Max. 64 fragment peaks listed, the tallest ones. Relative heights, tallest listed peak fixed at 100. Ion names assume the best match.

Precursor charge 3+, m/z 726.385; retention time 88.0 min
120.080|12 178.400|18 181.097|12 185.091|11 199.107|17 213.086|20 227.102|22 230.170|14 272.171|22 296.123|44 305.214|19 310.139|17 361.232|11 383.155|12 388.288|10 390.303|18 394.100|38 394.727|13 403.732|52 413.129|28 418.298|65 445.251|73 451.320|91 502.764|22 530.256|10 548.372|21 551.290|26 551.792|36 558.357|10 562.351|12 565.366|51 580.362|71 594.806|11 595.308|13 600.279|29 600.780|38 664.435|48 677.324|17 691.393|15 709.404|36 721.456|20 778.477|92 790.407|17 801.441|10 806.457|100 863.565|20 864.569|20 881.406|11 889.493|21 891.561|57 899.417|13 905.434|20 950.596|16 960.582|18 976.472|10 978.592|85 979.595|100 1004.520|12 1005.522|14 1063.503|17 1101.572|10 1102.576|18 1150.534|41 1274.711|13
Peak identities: 451.32 -> y1 | 580.36 -> y2 | 709.40 -> y3 | 806.46 -> y4 | 403.73 -> y4^2+ | 600.28 -> y7^2+ | 418.30 -> b1 | 565.37 -> b2 | 664.44 -> b3 | 721.46 -> b4 | 778.48 -> b5 | 891.56 -> b6 | 978.59 -> b7 | 562.35 -> y2-H2O | 691.39 -> y3-H2O | 394.73 -> y4-H2O^2+ | 889.49 -> y5-H3PO4 | 445.25 -> y5-H3PO4^2+ | 1004.52 -> y6-H3PO4 | 502.76 -> y6-H3PO4^2+ | 1101.57 -> y7-H3PO4 | 551.29 -> y7-H3PO4^2+ | 594.81 -> y8-H3PO4^2+ | 960.58 -> b7-H2O | 390.30 -> a1 | 863.57 -> a6 | 950.60 -> a7 | 185.09 -> int SP | 199.11 -> int PE-CO | 213.09 -> int PD | 227.10 -> int PE | 394.10 -> int PDT[Phospho] | 120.08 -> imm. F | 305.21 -> tag ion | 595.31 -> y8-H3PO4^2+ isotope | 600.78 -> y7^2+ isotope | 864.57 -> a6 isotope | 979.60 -> b7 isotope | 1005.52 -> y6-H3PO4 isotope
Match: [TMTpro]-IFVGGLSPDT[Phospho]PEEK[TMTpro] (secure)
Modified residues: a TMTpro tag on the N-terminus, phosphorylation on T10 and a TMTpro tag on K14; Elemental formula: C83[13C]14H156N17[15N]4O32P; Explained intensity: 76%; Backbone bonds with an ion: 11 of 13; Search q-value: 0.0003; Protein: Heterogeneous nuclear ribonucleoprotein D0 (HNRNPD, Q14103); Taxon: Homo sapiens; Order taken from the database: P8-T10

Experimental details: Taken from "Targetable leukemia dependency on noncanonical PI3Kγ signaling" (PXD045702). Derived from Homo sapiens. Sample details: extract: phosphopeptide enrichment (Fe-NTA). The proteins underwent trypsin digestion. Instrument: Orbitrap Fusion Lumos; fragmentation: HCD.